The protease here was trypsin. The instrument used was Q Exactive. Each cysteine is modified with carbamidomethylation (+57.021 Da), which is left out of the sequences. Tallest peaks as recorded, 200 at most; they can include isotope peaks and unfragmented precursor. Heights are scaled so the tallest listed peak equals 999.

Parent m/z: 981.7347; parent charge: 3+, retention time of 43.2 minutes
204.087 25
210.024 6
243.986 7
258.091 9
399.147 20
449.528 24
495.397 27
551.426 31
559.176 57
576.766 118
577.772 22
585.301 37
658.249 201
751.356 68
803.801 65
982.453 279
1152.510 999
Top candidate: TCHCVPPGTSGNYEACPCYFNLTTH, weak
Precursor neutral mass: 2942.182 Da
Assignments: 1152.510 y9+, 658.249 b5+, 576.766 y9++, 559.176 b4+, 585.301 y5+, 399.147 b3+, 258.091 int(CP)